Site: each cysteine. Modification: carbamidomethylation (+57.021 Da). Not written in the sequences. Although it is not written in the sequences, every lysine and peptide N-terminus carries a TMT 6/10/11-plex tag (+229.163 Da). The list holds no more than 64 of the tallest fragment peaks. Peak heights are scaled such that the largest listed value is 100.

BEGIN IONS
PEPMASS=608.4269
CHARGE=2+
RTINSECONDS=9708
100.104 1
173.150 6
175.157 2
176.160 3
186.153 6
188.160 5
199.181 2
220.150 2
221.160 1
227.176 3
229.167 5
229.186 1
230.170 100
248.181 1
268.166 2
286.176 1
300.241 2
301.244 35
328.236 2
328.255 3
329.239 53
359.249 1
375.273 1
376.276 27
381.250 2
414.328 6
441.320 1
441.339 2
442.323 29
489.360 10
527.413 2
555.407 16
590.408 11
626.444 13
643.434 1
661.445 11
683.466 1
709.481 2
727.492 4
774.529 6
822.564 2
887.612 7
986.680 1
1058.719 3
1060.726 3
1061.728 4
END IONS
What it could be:
1) VILATLK, 99%
Mods: only the fixed ones
Formula: C52[13C]8H108N10[15N]2O13
Theoretical neutral mass: 1214.8368 Da
Mass error: +2.0 ppm
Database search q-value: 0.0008
Neutral mass: 1214.839 Da
Ion assignments:
* 376.276 = y1
* 489.360 = y2
* 590.408 = y3
* 661.445 = y4
* 774.529 = y5
* 887.612 = y6
* 329.239 = b1
* 442.323 = b2
* 555.407 = b3
* 626.444 = b4
* 727.492 = b5
* 359.249 = y1-NH3
* 643.434 = y4-H2O
* 709.481 = b5-H2O
* 822.564 = b6-H2O
* 301.244 = a1
* 414.328 = a2
* 527.413 = a3
* 199.181 = internal IL-CO
* 227.176 = internal IL
* 268.166 = internal LAT-H2O
* 286.176 = internal LAT
* 230.170 = whole tag

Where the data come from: organism=Emiliania huxleyi. The digest was prepared with trypsin. For these measurements the instrument was Q Exactive HF and fragmentation was done by HCD.